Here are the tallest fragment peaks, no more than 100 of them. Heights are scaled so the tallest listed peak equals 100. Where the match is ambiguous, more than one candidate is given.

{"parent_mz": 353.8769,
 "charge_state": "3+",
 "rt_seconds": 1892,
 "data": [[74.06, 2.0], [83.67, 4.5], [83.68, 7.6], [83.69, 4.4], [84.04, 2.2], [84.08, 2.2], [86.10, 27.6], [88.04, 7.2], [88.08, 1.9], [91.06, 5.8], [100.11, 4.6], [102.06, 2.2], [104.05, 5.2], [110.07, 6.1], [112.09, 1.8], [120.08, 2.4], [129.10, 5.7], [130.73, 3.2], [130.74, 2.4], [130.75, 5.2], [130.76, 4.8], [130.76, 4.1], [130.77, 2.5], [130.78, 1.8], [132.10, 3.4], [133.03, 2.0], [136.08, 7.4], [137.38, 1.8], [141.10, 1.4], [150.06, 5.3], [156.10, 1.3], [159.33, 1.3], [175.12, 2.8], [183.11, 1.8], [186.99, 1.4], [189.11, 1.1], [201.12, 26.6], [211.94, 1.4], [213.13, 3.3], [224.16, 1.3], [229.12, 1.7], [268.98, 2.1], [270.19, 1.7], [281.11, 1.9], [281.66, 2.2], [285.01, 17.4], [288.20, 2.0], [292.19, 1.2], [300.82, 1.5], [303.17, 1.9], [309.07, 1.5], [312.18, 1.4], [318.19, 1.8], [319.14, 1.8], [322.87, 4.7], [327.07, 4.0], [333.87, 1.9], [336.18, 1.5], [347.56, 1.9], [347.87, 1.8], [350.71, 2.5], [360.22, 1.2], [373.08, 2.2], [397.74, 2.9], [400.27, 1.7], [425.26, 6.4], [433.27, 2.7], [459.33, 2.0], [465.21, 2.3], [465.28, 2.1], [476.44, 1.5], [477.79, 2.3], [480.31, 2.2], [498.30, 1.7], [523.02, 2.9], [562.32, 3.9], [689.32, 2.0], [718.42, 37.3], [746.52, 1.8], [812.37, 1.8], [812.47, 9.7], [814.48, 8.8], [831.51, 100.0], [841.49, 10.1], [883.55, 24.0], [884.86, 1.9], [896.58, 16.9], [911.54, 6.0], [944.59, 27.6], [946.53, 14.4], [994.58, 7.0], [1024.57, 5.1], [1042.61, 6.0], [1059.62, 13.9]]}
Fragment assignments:
- 132.10: y1
- 288.20: y2
- 425.26: y3
- 213.13: y3++
- 562.32: y4
- 281.66: y4++
- 718.42: y5
- 831.51: y6
- 944.59: y7
- 229.12: b2
- 498.30: b4
- 318.19: b5++
- 270.19: y2-H2O
- 814.48: y6-NH3
- 88.04: a1
- 201.12: a2
- 347.87: precursor-H2O+++
- 1059.62: precursor
- 86.10: Imm-L/I
- 110.07: Imm-H
- 112.09: Imm-R-NH3
Candidate: DLLRHHRI
How sure: 0.50
Close rivals: DLIRHHRI (prob. 0.50)
I/L variants: identical fragment masses.
Measured neutral mass: 1058.609 Da

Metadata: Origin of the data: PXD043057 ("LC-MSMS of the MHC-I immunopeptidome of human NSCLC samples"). Material from Homo sapiens was analysed. Conditions of this sample: material: lung tumor tissue; clinical group: non-small cell lung carcinoma; extract: MHC class I immunoprecipitation (W6/32), eluted peptides. These peptides were analyzed without prior protease digestion. Acquisition was done on orbitrap.